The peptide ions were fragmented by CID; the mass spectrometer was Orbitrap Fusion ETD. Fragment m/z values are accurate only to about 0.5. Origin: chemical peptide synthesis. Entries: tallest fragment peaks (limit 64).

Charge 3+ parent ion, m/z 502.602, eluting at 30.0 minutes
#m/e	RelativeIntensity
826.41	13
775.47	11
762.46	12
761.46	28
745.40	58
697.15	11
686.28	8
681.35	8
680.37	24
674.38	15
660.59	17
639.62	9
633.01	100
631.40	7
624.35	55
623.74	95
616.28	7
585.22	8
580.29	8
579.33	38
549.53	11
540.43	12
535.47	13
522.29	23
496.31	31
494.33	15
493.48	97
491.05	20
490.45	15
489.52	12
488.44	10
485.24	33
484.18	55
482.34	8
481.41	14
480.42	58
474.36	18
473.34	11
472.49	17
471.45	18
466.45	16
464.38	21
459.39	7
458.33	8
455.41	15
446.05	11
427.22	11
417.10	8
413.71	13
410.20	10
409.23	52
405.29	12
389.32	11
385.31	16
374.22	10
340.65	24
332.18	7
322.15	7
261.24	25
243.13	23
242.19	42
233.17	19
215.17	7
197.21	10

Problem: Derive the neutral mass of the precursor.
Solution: First m/z − 1.00728, then × 3: 1504.784 Da.

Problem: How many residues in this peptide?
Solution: It contains 13 residues.

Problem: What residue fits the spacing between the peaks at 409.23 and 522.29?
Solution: Gap: 113.06 | Match: leucine or isoleucine (L/I) | Residue mass: 113.08

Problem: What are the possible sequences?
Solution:
1) IKPATWETGISM[+15.9949]R (secure)

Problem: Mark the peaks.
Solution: 242.19 (b(2)), 322.15 (y(2)), 340.65 (y(6)^2), 409.23 (y(3)), 410.20 (y(3) isotope), 413.71 (b(7)^2), 455.41 (b(8)-H2O^2), 464.38 (b(8)^2), 522.29 (y(4)), 549.53 (b(10)^2), 579.33 (y(5)), 580.29 (y(5) isotope), 633.01 (y(11)^2), 680.37 (y(6)), 681.35 (y(6) isotope), 697.15 (y(12)^2), 826.41 (b(7))

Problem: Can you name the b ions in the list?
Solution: b2, b7, b8 and b10.